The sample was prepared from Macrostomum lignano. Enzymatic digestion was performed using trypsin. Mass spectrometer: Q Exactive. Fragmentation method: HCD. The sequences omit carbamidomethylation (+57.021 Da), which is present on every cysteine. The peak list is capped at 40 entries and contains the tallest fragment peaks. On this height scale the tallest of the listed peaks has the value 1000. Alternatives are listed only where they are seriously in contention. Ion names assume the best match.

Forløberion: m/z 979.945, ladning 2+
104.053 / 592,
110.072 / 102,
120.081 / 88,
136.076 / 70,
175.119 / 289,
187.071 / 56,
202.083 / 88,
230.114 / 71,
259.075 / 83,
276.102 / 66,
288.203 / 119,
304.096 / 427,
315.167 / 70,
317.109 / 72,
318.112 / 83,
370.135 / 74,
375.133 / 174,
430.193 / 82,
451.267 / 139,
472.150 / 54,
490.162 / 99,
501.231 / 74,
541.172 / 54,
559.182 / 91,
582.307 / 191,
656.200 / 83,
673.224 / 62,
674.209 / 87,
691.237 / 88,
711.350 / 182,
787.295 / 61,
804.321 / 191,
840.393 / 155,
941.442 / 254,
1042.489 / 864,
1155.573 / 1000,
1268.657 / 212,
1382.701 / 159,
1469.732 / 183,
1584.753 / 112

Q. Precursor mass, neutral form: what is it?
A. Take the m/z, subtract 1.00728, multiply what remains by 2, and you get 1957.875 Da.

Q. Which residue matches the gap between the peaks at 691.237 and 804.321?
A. The gap comes to 113.084. The residue that fits is leucine or isoleucine (L/I), residue mass 113.084.

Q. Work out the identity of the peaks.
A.
- 175.12: y1
- 288.20: y2
- 451.27: y3
- 582.31: y4
- 711.35: y5
- 840.39: y6
- 941.44: y7
- 1042.49: y8
- 1155.57: y9
- 1268.66: y10
- 1382.70: y11
- 1469.73: y12
- 1584.75: y13
- 304.10: b3
- 375.13: b4
- 490.16: b5
- 691.24: b7
- 804.32: b8
- 472.15: b5-H2O
- 559.18: b6-H2O
- 673.22: b7-H2O
- 674.21: b7-NH3
- 787.30: b8-NH3
- 276.10: a3
- 187.07: int. AD
- 202.08: int. SN
- 315.17: int. SNI
- 317.11: int. DSN
- 318.11: int. MAD
- 430.19: int. DSNI
- 104.05: immonium M
- 136.08: immonium Y

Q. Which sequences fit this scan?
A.
- DGMADSNIITTEEMYIR 99%

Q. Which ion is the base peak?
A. m/z 1155.573, ion y9, the last 9 residues (ITTEEMYIR), charge 1+.